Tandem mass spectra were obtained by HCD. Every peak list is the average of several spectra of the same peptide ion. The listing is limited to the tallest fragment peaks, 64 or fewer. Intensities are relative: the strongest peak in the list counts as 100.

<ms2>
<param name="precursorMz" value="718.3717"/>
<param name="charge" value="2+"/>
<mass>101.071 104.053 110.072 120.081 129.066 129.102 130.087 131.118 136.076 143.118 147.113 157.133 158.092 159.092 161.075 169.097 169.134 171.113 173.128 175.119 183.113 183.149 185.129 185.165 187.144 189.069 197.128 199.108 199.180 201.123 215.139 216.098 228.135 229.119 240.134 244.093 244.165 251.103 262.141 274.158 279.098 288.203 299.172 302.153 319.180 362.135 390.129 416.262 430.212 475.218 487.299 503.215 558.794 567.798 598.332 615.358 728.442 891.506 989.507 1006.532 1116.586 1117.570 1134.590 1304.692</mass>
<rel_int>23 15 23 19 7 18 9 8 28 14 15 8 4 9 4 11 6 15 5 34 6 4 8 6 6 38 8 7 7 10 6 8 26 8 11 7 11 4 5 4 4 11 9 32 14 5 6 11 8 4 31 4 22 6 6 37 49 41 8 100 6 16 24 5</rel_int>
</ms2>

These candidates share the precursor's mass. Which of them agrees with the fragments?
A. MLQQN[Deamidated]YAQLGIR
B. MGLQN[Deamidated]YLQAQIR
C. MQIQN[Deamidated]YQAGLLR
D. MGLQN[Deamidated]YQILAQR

Selected: B, MGLQN[Deamidated]YLQAQIR. Matched b and y ions: 3 for A, 14 for B, 3 for C and 11 for D.

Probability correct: 99%
Fragment assignments:
| m/z | ion |
|---|---|
| 175.119 | y1 |
| 288.203 | y2 |
| 416.262 | y3 |
| 487.299 | y4 |
| 615.358 | y5 |
| 728.442 | y6 |
| 891.506 | y7 |
| 1006.532 | y8 |
| 1134.590 | y9 |
| 567.798 | y9^2 |
| 1304.692 | y11 |
| 189.069 | b2 |
| 302.153 | b3 |
| 430.212 | b4 |
| 158.092 | y1-17 |
| 598.332 | y5-17 |
| 989.507 | y8-17 |
| 1117.570 | y9-17 |
| 161.075 | a2 |
| 274.158 | a3 |
| 143.118 | GL-28 internal |
| 171.113 | GL internal |
| 216.098 | QN[Deamidated]-28 internal |
| 244.093 | QN[Deamidated] internal |
| 251.103 | N[Deamidated]Y-28 internal |
| 279.098 | N[Deamidated]Y internal |
| 299.172 | GLQ internal |
| 101.071 | imm Q |
| 104.053 | imm M |
| 136.076 | imm Y |